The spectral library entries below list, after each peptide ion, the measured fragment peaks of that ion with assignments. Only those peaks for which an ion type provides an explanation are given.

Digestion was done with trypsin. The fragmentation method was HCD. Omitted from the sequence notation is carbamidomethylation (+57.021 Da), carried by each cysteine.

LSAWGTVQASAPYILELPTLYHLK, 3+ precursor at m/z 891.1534
147.112 5 y1
159.091 24 immonium W
169.097 4 int. AP
173.128 5 a2
183.113 14 b2-H2O
201.123 6 b2
227.175 5 int. IL
228.134 5 int. VQ
233.128 19 int. PY-CO
243.134 14 int. LE
254.150 15 b3-H2O
260.196 5 y2
261.124 21 int. PY
272.160 6 b3
374.208 7 int. PYI
397.256 23 y3
402.179 4 int. SAWG
436.257 7 y7++
560.321 20 y4
598.298 4 b6-H2O
612.316 19 int. PTLYH
616.333 15 int. PYILE
673.399 5 y5
697.378 14 b7-H2O
725.401 17 int. PTLYHL
843.434 5 b8
871.501 100 y7
984.585 21 y8
1054.537 24 b11-H2O
1072.546 12 b11
1113.639 23 y9
1226.723 25 y10
1227.719 30 y10 isotope
1332.661 6 b13
1599.929 30 y13
Estimated confidence: 99%

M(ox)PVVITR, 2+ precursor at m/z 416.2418
158.092 9 y1-NH3
175.119 40 y1
181.097 14 b2-CH4SO
217.101 7 a2
259.140 7 y2-NH3
276.167 18 y2
280.165 9 b3-CH4SO
342.724 15 y6++
344.165 10 b3
384.242 100 prec-CH4SO++
389.251 48 y3
488.318 68 y4
587.388 47 y5
684.440 43 y6
Estimated confidence: 99%

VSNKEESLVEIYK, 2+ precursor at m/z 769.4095
147.112 50 y1
159.112 8 a2
187.108 11 b2
229.119 6 int. VE
243.145 14 int. NK
310.175 100 y2
330.176 11 int. SNK
423.258 44 y3
429.238 11 b4
459.217 11 int. SNKE
540.271 10 b5-H2O
552.303 29 y4
558.284 33 b5
619.334 27 y10++
676.357 13 y11++
676.857 14 y11++ isotope
687.327 26 b6
719.881 43 y12++
760.899 15 prec-NH3++
851.483 45 y7
887.443 24 b8
980.526 58 y8
986.520 9 b9
1109.571 72 y9
1115.557 26 b10
1228.634 8 b11
Estimated confidence: 99%

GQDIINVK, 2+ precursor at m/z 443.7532
147.112 34 y1
158.092 8 a2
169.060 63 b2-NH3
186.087 57 b2
246.181 29 y2
284.086 28 b3-NH3
301.112 25 b3
327.202 10 int. INV
341.217 14 int. IIN
342.200 16 int. DII
343.197 36 y3-NH3
360.223 62 y3
456.241 24 int. DIIN
473.307 80 y4
586.389 34 y5
701.417 100 y6
812.443 16 y7-NH3
Estimated confidence: 99%